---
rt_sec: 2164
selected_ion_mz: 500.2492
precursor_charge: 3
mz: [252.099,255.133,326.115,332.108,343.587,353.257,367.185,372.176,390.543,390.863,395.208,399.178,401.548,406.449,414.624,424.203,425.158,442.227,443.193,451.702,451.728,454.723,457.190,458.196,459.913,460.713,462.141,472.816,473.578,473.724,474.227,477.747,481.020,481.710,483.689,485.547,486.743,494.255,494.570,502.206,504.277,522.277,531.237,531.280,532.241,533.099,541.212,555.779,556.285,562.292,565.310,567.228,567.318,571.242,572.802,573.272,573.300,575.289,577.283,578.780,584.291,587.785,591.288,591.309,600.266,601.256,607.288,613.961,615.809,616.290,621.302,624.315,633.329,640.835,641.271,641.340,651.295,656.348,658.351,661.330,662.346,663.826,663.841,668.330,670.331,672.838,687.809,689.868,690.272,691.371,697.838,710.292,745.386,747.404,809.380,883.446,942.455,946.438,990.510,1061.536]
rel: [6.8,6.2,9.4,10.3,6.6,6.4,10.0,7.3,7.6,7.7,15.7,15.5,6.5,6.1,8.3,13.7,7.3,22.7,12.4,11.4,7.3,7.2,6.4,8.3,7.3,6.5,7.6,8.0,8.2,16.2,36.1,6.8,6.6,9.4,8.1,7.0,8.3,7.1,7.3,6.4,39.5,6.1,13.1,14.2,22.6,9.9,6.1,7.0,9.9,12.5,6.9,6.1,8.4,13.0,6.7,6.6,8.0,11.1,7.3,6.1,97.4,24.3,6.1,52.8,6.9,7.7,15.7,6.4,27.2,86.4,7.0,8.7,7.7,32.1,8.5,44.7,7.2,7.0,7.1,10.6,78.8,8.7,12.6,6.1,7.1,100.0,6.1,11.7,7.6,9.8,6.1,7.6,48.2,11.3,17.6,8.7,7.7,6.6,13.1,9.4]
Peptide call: GPLGLDHM(ox)ASSIER
Certainty: high, 99%
Mass error: +0.8 ppm
Matched intensity: 49%
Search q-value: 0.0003
Protein match: Heterogeneous nuclear ribonucleoprotein M (HNRNPM, P52272)
Protein's organism: Homo sapiens
Neutral mass: 1497.726 Da
Cleavage: one end was not made by the enzyme
What each peak is:
ion	m/z
y4+	504.277
y5+	591.309
y6+	662.346
y7+	809.380
y8+	946.438
y8++	473.724
y9++	531.237
y10++	587.785
y11++	616.290
y12++	672.838
y5-H2O+	573.300
y7-CH4SO+	745.386
y10-CH4SO++	555.779
y10-H2O++	578.780
y11-CH4SO++	584.291
y11-H2O++	607.288
y12-CH4SO++	640.835
y12-H2O++	663.826
precursor-NH3+++	494.570
y12-CH4SO++ isotope	641.340

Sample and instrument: Organism: Homo sapiens. Sample details: material: cerebral cortex; clinical group: chronic traumatic encephalopathy; extract: sarkosyl-insoluble fraction. Peptides were generated by digestion with trypsin. Measured on timsTOF Pro.